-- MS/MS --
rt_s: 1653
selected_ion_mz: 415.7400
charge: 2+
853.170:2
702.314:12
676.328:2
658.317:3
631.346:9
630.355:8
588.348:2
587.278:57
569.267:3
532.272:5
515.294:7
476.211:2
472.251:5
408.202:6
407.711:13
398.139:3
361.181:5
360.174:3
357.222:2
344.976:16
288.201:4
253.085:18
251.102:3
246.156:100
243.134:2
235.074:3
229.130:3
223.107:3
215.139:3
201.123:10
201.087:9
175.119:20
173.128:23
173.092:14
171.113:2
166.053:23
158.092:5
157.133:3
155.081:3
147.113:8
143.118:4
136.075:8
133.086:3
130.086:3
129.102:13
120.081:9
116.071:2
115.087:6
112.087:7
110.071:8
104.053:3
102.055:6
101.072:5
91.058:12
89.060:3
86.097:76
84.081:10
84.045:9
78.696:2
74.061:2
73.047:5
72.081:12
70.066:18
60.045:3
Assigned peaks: y1 175.12, y2 288.20, y5 630.36, b2 201.12, y1-NH3 158.09, a1 74.06, a2 173.13, imm V 72.08, imm E-H2O 84.05, imm L/I 86.10, imm E 102.06, imm R-NH3 112.09
Peptide: TVVENIR (confidence 0.70)

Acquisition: organism=Homo sapiens. Recorded for this sample: strain: HEK293; material: cell lysate; extract: GFP-Trap affinity pull-down. The proteins were cleaved with trypsin. The spectra come from Q Exactive HF-X, and fragmentation was by HCD.